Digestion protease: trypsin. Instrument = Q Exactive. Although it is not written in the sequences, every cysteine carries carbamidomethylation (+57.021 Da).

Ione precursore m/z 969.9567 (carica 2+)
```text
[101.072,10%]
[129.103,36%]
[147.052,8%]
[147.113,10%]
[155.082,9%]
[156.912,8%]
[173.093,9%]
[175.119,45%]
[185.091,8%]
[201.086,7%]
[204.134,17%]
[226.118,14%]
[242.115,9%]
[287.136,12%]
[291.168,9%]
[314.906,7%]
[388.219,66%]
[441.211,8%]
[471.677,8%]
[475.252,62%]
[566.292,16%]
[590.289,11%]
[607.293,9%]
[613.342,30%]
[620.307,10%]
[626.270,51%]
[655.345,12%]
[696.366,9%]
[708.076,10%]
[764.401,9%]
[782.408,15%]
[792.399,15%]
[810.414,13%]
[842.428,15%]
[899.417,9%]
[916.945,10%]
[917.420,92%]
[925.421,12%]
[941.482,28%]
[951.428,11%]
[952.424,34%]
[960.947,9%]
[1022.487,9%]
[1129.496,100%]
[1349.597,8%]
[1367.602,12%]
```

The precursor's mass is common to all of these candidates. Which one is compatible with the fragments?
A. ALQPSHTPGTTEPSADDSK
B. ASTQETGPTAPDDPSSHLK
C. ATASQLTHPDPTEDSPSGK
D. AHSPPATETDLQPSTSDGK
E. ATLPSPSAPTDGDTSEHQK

C, that is, ATASQLTHPDPTEDSPSGK. b and y ion matches: 1 for A, 1 for B, 12 for C, 2 for D and 2 for E.

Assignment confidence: very high, 99%
Peak labels: y11 (1129.496), y9 (917.420), y4 (388.219), y5 (475.252), y1-H2O (129.103), y2 (204.134), b8-H2O (792.399), b3-H2O (226.118), b8 (810.414), y18-H2O++ (925.421), b7-H2O (655.345), internal-ASQ (287.136), y13 (1367.602), y6 (590.289), imm. Q (101.072), y1 (147.113), y3 (291.168), b2 (173.093), b10 (1022.487), y9-H2O (899.417), precursor-H2O++ (960.947), internal-PSG (242.115), b2-H2O (155.082), internal-SP (185.091), y13-H2O (1349.597), b5-H2O (441.211)